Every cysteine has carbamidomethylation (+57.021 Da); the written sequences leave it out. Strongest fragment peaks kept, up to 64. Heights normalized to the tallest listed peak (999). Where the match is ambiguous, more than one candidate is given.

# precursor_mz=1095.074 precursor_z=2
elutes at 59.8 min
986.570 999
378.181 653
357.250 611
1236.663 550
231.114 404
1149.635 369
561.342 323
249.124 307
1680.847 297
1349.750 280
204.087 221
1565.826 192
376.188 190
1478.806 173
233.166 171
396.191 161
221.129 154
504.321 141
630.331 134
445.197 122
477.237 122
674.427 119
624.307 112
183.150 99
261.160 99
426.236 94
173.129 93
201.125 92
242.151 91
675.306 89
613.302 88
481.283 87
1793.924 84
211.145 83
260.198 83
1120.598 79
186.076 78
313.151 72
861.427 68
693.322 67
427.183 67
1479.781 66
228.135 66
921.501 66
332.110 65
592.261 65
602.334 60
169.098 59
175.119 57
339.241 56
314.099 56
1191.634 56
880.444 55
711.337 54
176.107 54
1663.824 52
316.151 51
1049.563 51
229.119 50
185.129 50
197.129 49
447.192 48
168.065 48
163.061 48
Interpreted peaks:
* 173.129 = int(LS-CO)
* 183.150 = int(PL-CO)
* 201.125 = int(LS)
* 211.145 = int(PL)
* 221.129 = a2
* 228.135 = int(NL)
* 229.119 = int(LD)
* 231.114 = b2-H2O
* 233.166 = int(FL-CO)
* 249.124 = b2
* 260.198 = y2
* 261.160 = int(FL)
* 313.151 = int(PTN)
* 314.099 = int(DSE-H2O)
* 316.151 = int(LDS)
* 332.110 = int(DSE)
* 339.241 = y3-H2O
* 357.250 = y3
* 376.188 = int(FLD)
* 378.181 = b3-H2O
* 396.191 = b3
* 426.236 = int(PTNL)
* 445.197 = int(LDSE)
* 477.237 = int(TFLD)
* 504.321 = y4
* 561.342 = y5
* 624.307 = b5
* 630.331 = int(PTNLGF)
* 674.427 = y6
* 693.322 = b6-H2O
* 711.337 = b6
* 986.570 = y9
* 1149.635 = y10
* 1236.663 = y11
* 1349.750 = y12
* 1478.806 = y13
* 1565.826 = y14
* 1663.824 = y15-NH3
* 1680.847 = y15
* 1793.924 = y16
Putative peptide: FTFLDSELSYPTNLGFPLK
Assignment confidence: firm
Mods: none
Monoisotopic mass: 2188.1092 Da
Cleavages seen: 14 of 18
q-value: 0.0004
Neutral mass: 2188.133 Da
Termini: one end was not made by the enzyme

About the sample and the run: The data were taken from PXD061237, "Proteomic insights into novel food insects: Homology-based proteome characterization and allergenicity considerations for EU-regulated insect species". Experimental condition: material: dried whole insect powder. The proteins underwent trypsin digestion. MS used: Q Exactive HF.